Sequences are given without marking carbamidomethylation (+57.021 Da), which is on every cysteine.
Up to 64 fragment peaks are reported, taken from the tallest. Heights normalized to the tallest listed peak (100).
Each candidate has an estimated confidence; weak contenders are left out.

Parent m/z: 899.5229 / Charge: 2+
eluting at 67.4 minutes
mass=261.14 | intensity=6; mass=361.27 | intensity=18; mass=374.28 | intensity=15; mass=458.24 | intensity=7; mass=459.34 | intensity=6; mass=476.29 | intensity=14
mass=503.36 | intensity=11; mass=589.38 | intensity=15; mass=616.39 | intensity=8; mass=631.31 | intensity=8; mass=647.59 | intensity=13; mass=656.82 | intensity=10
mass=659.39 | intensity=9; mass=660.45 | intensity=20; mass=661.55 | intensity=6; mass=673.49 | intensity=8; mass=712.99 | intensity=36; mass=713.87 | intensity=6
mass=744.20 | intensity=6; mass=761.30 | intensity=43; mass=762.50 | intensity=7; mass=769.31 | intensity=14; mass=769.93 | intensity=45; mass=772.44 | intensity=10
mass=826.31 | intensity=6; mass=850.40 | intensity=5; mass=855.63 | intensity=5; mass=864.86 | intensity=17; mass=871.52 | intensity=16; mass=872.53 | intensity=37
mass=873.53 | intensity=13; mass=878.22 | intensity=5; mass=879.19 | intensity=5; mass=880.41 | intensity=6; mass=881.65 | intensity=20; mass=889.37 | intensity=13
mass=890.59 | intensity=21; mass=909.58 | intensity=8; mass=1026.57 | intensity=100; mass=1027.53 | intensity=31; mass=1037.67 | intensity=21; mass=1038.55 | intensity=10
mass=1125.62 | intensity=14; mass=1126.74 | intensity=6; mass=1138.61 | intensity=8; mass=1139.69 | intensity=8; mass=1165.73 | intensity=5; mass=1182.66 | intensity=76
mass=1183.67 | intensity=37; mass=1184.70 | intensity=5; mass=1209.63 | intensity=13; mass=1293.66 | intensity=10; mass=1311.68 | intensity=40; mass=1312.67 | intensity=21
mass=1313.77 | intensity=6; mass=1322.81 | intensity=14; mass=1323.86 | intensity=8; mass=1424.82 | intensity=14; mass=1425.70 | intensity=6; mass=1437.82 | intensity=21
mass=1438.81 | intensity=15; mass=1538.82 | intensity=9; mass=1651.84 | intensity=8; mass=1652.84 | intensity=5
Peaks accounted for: 1026.57 -> y9, 1182.66 -> y11, 769.93 -> y14++ or b14++, 761.30 -> y7, 1311.68 -> y12, 1183.67 -> y11 iso1, 872.53 -> y8-NH3, 712.99 -> y13++, 1027.53 -> y9 iso1, 1037.67 -> b9, 1312.67 -> y12 iso1, 1437.82 -> b13, 890.59 -> precursor-H2O++, 660.45 -> y6, 361.27 -> y3, 871.52 -> y8-H2O, 374.28 -> b3, 589.38 -> y5, 1438.81 -> b13 iso1, 1322.81 -> b12, 1125.62 -> y10, 476.29 -> y4, 1424.82 -> y13, 873.53 -> y8-NH3 iso1, 647.59 -> y12-H2O++, 1209.63 -> b11, 1038.55 -> b9 iso1, 1293.66 -> y12-H2O, 772.44 -> b7, 1538.82 -> b14, 1323.86 -> b12 iso1, 1651.84 -> b15, 673.49 -> b6, 1138.61 -> b10, 616.39 -> b5, 909.58 -> b8, 762.50 -> y7 iso1, 458.24 -> y4-H2O, 1425.70 -> y13 iso1, 261.14 -> b2, 661.55 -> y6 iso1, 1126.74 -> y10 iso1, 1652.84 -> b15 iso1, 1165.73 -> y11-NH3
Proposed peptide: FLLLEGVHQTALDTLK
Probability: 0.99
Other possibilities: none close
PTMs: none; Formula: C83H136N20O24; Theoretical neutral mass: 1797.0036 Da; Mass error: +15.3 ppm; Matched intensity: 83%; Cleavages seen: 14 of 15; Precursor neutral mass: 1797.031 Da

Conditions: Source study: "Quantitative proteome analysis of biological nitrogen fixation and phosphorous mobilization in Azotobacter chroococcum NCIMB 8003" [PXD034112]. Recorded for this sample: organism: Azotobacter chroococcum; strain: NCIMB 8003; material: cells. Digestion protease: trypsin. MS instrument: Orbitrap Fusion | fragmentation: CID. Fragment m/z values are accurate only to about 0.5.